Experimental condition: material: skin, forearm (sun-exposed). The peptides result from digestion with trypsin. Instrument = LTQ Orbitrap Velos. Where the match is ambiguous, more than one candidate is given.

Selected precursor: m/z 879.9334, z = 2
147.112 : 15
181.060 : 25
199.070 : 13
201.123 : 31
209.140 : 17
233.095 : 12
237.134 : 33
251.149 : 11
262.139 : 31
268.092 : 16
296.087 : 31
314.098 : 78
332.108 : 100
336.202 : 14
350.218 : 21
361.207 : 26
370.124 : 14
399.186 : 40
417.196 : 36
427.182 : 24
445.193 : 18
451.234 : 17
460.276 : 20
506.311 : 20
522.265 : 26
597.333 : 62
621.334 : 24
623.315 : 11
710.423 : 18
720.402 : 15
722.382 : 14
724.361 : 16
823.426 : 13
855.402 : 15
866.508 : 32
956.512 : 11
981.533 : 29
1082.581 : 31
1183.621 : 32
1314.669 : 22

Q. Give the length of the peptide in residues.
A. 16 residues.

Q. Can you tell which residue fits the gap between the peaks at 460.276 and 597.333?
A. Gap: 137.057 | Match: histidine (H) | Residue mass: 137.059

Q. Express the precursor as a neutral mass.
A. 1757.852 Da, the result of (m/z minus 1.00728) times 2.

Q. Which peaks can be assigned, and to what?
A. 147.112 -> y1; 262.139 -> y2; 361.207 -> y3; 460.276 -> y4; 597.333 -> y5; 710.423 -> y6; 866.508 -> y8; 981.533 -> y9; 1082.581 -> y10; 1183.621 -> y11; 1314.669 -> y12; 332.108 -> b3; 445.193 -> b4; 199.070 -> b2-H2O; 314.098 -> b3-H2O; 427.182 -> b4-H2O; 417.196 -> a4; 209.140 -> int(HV-CO); 233.095 -> int(MT); 237.134 -> int(HV); 251.149 -> int(IH); 336.202 -> int(HVV); 350.218 -> int(VIH)

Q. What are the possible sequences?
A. ESDIMTTN(deam)GVIHVVDK [0.99]

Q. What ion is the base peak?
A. The ion b3 gives the peak at m/z 332.108; it corresponds to the first 3 residues (ESD), charge 1+.

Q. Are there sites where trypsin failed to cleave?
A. Zero missed sites.